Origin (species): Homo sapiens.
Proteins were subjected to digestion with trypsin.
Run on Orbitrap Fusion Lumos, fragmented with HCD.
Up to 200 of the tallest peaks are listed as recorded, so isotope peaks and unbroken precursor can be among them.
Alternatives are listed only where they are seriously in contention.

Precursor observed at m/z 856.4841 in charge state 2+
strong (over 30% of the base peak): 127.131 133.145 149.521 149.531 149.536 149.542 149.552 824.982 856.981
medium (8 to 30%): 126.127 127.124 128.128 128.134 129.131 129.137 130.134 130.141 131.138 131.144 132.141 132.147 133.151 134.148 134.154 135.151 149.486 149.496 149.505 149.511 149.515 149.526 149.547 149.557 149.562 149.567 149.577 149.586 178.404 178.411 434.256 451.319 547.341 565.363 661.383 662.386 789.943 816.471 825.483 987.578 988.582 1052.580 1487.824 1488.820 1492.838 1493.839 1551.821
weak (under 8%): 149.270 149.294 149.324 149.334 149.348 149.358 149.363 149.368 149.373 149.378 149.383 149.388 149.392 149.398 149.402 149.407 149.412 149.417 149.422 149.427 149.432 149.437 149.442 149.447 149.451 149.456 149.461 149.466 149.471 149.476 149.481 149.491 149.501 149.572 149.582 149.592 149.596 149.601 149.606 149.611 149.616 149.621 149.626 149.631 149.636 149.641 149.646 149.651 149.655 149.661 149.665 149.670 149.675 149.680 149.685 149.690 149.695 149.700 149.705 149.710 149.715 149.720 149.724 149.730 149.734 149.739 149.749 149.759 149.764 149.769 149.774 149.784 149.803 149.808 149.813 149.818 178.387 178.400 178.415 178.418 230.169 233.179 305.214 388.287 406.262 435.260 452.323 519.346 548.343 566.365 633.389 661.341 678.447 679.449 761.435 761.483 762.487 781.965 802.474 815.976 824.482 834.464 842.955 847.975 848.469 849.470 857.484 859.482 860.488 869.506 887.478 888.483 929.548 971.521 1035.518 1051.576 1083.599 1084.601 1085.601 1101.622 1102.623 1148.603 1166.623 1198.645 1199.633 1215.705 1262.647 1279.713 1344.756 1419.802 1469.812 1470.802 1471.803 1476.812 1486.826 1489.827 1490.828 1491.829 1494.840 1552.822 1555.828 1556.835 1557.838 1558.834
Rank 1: (tmtpro)-EINPEM(ox)LNK(tmtpro) [90%]
Elemental formula: C62[13C]14H128N14[15N]4O23S
Monoisotopic mass: 1710.9472 Da
Error: +3.8 ppm
Explained intensity: 34%
Explained peaks:
* 126.127 = reporter ion
* 127.124 = reporter ion
* 127.131 = reporter ion
* 128.128 = reporter ion
* 128.134 = reporter ion
* 129.131 = reporter ion
* 129.137 = reporter ion
* 130.134 = reporter ion
* 130.141 = reporter ion
* 131.138 = reporter ion
* 131.144 = reporter ion
* 132.141 = reporter ion
* 132.147 = reporter ion
* 133.145 = reporter ion
* 133.151 = reporter ion
* 134.148 = reporter ion
* 134.154 = reporter ion
* 135.151 = reporter ion
* 305.214 = whole tag
* 406.262 = a1
* 434.256 = b1
* 435.260 = b1 13C
* 451.319 = y1
* 452.323 = y1 13C
* 519.346 = a2
* 547.341 = b2
* 548.343 = b2 13C
* 565.363 = y2
* 566.365 = y2 13C
* 633.389 = a3
* 661.383 = b3
* 662.386 = b3 13C
* 678.447 = y3
* 679.449 = y3 13C
* 761.483 = y4-CH4SO
* 762.487 = y4-CH4SO 13C
* 824.482 = precursor-CH4SO^2+
* 859.482 = a5
* 860.488 = a5 13C
* 887.478 = b5
* 888.483 = b5 13C
* 987.578 = y6-CH4SO
* 1051.576 = y6
* 1083.599 = b7-CH4SO
* 1101.622 = y7-CH4SO
* 1148.603 = y7-NH3